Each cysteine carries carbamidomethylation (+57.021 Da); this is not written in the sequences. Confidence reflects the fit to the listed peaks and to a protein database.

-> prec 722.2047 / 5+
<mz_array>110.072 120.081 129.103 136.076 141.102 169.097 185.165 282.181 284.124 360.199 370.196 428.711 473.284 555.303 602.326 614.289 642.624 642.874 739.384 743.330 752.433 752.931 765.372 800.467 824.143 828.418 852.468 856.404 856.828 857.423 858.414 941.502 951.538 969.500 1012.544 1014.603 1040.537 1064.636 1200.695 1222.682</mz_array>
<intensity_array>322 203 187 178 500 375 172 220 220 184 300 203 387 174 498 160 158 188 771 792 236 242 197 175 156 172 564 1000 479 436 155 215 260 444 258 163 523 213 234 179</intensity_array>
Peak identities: y4 360.20, y5 +L 473.28, y6 +E 602.33, y7 +H 739.38, y7^2 370.20, y8 +L 852.47, y9 +V 951.54, y23^3 800.47, y24^3 +A 824.14, b5 614.29, b6 +E 743.33, b7^2 +L 428.71, b8 +L 969.50, b9 +A 1040.54, a8 941.50, a9 1012.54, AP-CO internal 141.10, AP internal 169.10, LAP internal 282.18, PAD internal 284.12, imm H 110.07
Best hit: AREQEELLAPADGTVELVRALPLALVLHELGAGR
How sure: 90%
Other possibilities: nothing close
Mods: none
Formula: C159H268N46O49
Monoisotopic mass: 3605.9893 Da
Precursor neutral mass: 3605.987 Da
Order not fixed by the main ion series: A1-E5, D12-L25, G31-R34

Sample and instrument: Derived from Homo sapiens. Sample conditions: material: peripheral blood mononuclear cells; treatment: inflammatory stimulation; extract: cytoplasmic protein fraction; method: Q Exactive, shotgun LC-MS/MS. Proteolytic enzyme: trypsin. Fragmentation mode: HCD.